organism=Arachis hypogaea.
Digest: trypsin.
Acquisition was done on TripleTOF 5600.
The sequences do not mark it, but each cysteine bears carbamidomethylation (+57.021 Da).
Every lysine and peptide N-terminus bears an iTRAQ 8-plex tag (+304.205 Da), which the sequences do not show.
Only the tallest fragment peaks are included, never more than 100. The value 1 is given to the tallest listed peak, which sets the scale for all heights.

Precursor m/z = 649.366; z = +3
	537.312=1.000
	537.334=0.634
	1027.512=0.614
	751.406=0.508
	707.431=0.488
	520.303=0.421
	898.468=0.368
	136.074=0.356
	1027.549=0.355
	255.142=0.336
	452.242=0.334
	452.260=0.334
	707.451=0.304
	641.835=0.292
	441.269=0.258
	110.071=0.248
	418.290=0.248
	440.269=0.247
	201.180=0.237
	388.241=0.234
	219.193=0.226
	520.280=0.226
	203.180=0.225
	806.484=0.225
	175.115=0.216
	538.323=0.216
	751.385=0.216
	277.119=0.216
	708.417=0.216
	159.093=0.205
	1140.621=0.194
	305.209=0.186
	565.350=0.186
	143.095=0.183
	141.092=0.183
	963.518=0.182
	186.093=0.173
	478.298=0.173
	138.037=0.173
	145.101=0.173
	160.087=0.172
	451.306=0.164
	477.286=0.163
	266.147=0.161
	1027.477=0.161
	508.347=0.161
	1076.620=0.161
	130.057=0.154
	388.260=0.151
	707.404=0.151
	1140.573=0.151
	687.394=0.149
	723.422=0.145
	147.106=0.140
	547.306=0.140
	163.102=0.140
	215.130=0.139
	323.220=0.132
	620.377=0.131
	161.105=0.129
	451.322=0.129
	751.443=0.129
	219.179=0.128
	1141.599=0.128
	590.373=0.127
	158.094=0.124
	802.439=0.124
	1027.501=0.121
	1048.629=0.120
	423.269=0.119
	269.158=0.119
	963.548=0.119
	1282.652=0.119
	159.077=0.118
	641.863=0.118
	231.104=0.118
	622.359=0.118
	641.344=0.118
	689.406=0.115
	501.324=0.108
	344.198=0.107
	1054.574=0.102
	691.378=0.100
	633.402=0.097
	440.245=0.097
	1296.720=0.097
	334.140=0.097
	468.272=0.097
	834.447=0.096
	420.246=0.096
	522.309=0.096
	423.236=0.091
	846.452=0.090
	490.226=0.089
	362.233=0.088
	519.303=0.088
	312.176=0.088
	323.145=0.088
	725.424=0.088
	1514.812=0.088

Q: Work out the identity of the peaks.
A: 440.269 -> y4 | 537.312 -> y5 +P | 269.158 -> y5++ | 707.431 -> y7 +GI | 806.484 -> y8 +V | 1048.629 -> y10 +EL | 691.378 -> y13++ +GEF | 452.242 -> b1 +M[Oxidation] | 622.359 -> b3 +LG | 751.406 -> b4 +E | 898.468 -> b5 +F | 1027.512 -> b6 +E | 1140.573 -> b7 +L | 158.094 -> y1-NH3 | 255.142 -> y2-NH3 | 423.236 -> y4-NH3 | 520.280 -> y5-NH3 | 963.518 -> b6-CH4SO | 537.334 -> a2 | 334.140 -> GEF internal

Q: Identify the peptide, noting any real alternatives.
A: M[Oxidation]LGEFELVGIPPAPR (confident, 99%)

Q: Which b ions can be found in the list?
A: b1, b3, b4, b5, b6 and b7.

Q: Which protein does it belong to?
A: Heat shock 70 kDa protein, mitochondrial (Ahy_A10g050887, A0A445BAR6), residues 493 to 507; the same sequence is also encoded elsewhere (other genes: 3).

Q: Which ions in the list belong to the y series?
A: y4, y5, y7, y8, y10 and y13.